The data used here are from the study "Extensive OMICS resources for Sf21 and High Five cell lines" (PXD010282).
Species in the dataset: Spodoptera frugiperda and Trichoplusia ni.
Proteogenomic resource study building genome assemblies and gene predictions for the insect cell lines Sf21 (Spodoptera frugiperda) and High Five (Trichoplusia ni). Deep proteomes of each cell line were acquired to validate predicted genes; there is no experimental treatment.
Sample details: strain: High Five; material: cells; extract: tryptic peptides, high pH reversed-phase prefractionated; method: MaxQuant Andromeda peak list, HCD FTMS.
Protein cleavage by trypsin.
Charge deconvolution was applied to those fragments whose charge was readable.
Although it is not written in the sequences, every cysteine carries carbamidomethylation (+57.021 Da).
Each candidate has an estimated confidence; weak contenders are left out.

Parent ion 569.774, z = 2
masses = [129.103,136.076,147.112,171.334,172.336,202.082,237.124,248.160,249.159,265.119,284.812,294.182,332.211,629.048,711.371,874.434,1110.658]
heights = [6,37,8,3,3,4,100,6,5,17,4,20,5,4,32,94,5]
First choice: TYYYNSVTK (confidence 0.98)
Modified residues: none; Formula: C53H75N11O17; Theoretical neutral mass: 1137.5342 Da; Share of listed intensity explained: 86%; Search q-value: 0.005; From protein: Pre-mRNA-processing factor 40 homolog A isoform X1 (LOC113497376, A0A7E5VX70); Protein positions: 111-119; Order not shown by the fragments: T1-Y2, Y4-V7
Fragment ions: 147.112 (y1), 248.160 (y2), 711.371 (y6), 874.434 (y7), 265.119 (b2), 129.103 (y1-H2O), 237.124 (a2), 202.082 (int(NS)), 136.076 (imm Y)